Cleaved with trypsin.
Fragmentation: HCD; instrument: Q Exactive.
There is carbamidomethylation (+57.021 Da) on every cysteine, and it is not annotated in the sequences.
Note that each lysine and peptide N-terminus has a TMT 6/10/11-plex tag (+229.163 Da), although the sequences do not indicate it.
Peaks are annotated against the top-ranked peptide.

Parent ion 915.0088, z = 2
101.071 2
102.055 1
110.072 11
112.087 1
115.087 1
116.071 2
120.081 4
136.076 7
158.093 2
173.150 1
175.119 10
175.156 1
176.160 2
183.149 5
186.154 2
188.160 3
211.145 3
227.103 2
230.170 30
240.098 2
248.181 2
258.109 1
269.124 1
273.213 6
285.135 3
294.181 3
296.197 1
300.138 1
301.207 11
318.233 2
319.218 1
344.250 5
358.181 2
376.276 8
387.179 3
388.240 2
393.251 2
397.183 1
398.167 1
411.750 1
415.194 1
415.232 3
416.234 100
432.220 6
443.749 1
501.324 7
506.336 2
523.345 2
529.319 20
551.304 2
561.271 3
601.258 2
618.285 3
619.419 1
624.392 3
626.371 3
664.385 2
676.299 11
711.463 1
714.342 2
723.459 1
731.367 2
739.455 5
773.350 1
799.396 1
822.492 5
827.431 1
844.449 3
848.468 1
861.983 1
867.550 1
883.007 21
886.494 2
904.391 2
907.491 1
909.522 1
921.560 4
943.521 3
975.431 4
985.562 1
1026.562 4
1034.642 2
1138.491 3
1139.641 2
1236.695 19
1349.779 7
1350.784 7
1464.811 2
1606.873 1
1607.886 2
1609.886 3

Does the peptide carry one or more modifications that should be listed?
Yes. On the peptide: oxidation on M6.

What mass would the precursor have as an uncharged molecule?
It comes to 1828.003 Da, via (m/z − 1.00728) × 2.

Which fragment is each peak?
101.07 → imm. Q
102.06 → imm. E
112.09 → imm. R-17
158.09 → y1-17
175.12 → y1
183.15 → int IP-28
211.15 → int IP
230.17 → cleaved tag
240.10 → int EQ-18
258.11 → int EQ
273.21 → a1
301.21 → b1
358.18 → int PLM[Oxidation]
388.24 → a2
415.19 → y3-17
416.23 → b2
432.22 → y3
501.32 → a3
529.32 → b3
601.26 → y5-17
618.29 → y5
626.37 → b4
711.46 → a5
714.34 → y6-17
731.37 → y6
739.46 → b5
822.49 → b6-64
827.43 → y7-17
844.45 → y7
883.01 → prec-64^2
886.49 → b6
921.56 → b7-64
943.52 → y8
985.56 → b7
1026.56 → y9-64
1034.64 → b8-64
1139.64 → y10-64
1236.70 → y11-64
1349.78 → y12-64
1350.78 → y12-64 13C
1464.81 → y13-64

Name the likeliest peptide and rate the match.
ADIPLM[Oxidation]VIIGEQER
Estimated confidence: very strong, 99%

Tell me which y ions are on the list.
y1, y3, y5, y6, y7 and y8.

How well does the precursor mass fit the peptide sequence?
The expected m/z is 915.0056, making the error +3.5 ppm.

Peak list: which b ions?
b1, b2, b3, b4, b5, b6 and b7.